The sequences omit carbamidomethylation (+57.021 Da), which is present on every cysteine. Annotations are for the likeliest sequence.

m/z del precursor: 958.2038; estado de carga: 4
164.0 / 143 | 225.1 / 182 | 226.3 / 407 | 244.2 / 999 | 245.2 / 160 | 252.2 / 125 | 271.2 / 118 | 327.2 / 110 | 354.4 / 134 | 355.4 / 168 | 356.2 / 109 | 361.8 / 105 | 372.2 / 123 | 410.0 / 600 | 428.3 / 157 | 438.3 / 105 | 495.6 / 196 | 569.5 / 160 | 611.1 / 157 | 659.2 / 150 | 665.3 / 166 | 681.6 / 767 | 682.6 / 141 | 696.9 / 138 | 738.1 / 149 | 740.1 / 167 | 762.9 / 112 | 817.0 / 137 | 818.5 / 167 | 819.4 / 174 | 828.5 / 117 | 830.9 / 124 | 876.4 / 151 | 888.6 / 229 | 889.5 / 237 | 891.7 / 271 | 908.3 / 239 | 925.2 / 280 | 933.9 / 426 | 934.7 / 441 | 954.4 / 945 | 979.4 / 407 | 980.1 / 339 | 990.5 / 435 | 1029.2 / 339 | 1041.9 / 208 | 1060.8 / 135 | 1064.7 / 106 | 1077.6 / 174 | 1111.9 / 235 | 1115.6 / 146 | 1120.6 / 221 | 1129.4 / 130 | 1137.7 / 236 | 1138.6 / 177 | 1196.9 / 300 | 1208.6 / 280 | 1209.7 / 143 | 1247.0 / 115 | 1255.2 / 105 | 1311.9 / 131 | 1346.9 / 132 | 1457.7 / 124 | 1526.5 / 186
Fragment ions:
y(2)	244.2
y(3)	372.2
y(6)	681.6
y(7)	818.5
y(7)^2+	410.0
y(9)	990.5
y(10)	1137.7
y(10)^2+	569.5
y(11)	1208.6
b(8)^2+	438.3
b(26)^2+	1346.9
y(2)-18	226.3
precursor-98^4+	933.9
y(6) isotope	682.6
y(10) isotope	1138.6
y(11) isotope	1209.7
Best match: SPQNSHSHST[Phospho]PSSSVRPNSPSPTALAFGDHPIVQPK picked at isotope +1 - doubtful or SPQNSHSHSTPSSSVRPNSPS[Phospho]PTALAFGDHPIVQPK picked at isotope +1 - doubtful or SPQNSHSHSTPSSSVRPNS[Phospho]PSPTALAFGDHPIVQPK picked at isotope +1 - doubtful or S[Phospho]PQNSHSHSTPSSSVRPNSPSPTALAFGDHPIVQPK picked at isotope +1 - doubtful

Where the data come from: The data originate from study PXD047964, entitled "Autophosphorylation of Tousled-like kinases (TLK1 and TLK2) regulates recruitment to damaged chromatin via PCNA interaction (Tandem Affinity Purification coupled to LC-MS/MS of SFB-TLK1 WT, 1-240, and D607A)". Sample origin: Homo sapiens. The proteins were cleaved with trypsin. Recorded on Orbitrap Fusion Lumos. The fragment scans are low resolution (about ±0.5 m/z).